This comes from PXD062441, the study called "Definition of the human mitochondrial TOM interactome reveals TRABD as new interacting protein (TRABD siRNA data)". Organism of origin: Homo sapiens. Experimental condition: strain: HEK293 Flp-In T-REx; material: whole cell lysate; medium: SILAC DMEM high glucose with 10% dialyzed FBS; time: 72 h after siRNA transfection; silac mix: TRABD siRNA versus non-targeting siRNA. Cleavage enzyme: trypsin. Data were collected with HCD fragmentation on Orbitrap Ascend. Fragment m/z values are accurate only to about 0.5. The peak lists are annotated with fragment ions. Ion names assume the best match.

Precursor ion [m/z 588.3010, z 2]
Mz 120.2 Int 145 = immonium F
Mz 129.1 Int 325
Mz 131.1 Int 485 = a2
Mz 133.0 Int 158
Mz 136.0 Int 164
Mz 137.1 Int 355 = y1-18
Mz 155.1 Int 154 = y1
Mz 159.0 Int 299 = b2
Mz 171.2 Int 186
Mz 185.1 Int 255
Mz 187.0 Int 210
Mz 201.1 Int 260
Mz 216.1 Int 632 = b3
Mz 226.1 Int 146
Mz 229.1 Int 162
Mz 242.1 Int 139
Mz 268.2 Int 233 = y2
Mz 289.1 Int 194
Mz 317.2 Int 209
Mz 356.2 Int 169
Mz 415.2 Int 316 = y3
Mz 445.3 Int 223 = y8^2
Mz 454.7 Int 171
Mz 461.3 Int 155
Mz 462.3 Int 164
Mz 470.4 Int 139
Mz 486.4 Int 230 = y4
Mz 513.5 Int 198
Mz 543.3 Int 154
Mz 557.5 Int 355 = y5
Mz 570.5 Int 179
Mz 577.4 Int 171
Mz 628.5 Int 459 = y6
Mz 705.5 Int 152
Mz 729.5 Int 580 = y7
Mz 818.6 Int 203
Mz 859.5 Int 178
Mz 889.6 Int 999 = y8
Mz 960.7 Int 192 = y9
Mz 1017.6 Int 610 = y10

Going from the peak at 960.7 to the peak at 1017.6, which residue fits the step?
The gap comes to 56.9. The residue that fits is glycine (G), residue mass 57.0.

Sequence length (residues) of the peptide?
A total of 12 residues.

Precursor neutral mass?
It is 1174.587 Da, since (m/z − 1.00728) × 2 gives that value.

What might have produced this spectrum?
SAGAC[Carbamidomethyl]TAAAFLK[Label:13C(6)15N(2)]
P(correct): 99%

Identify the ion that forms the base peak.
m/z 889.6 = y8; the last 8 residues (CTAAAFLK), charge 1+.

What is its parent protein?
Cytosol aminopeptidase (LAP3, P28838), residues 458 to 469.

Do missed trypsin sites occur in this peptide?
There are none.